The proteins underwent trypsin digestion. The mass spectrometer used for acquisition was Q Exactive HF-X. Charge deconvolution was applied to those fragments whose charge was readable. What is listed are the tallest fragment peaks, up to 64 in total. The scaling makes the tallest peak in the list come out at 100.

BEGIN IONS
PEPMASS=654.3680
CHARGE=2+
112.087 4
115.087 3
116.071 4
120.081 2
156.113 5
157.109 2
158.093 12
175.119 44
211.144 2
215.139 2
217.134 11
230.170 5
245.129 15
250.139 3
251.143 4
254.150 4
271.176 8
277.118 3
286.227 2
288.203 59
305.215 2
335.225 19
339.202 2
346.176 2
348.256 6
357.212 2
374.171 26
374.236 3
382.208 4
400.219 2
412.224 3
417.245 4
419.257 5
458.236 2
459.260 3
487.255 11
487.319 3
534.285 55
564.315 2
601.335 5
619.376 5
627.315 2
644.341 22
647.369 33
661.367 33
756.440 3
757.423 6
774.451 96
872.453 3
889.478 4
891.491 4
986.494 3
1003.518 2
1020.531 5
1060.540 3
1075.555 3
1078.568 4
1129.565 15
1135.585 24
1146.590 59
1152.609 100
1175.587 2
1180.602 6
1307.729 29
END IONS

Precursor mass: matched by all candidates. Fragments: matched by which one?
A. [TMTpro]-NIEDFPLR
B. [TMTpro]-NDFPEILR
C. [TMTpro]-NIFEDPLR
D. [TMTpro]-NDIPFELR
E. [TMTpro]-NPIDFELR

The answer is D, [TMTpro]-NDIPFELR.

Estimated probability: 99%
Peaks accounted for:
m/z 175.119: y1
m/z 288.203: y2
m/z 417.245: y3
m/z 564.315: y4
m/z 661.367: y5
m/z 774.451: y6
m/z 889.478: y7
m/z 419.257: b1
m/z 534.285: b2
m/z 647.369: b3
m/z 891.491: b5
m/z 1020.531: b6
m/z 157.109: y1-H2O
m/z 158.093: y1-NH3
m/z 271.176: y2-NH3
m/z 400.219: y3-NH3
m/z 644.341: y5-NH3
m/z 756.440: y6-H2O
m/z 757.423: y6-NH3
m/z 872.453: y7-NH3
m/z 619.376: a3
m/z 1307.729: p
m/z 211.144: internal IP
m/z 217.134: internal PF-CO
m/z 245.129: internal PF
m/z 277.118: internal FE
m/z 374.171: internal PFE
m/z 487.255: internal IPFE
m/z 112.087: immonium R-NH3
m/z 120.081: immonium F
m/z 305.215: cleaved tag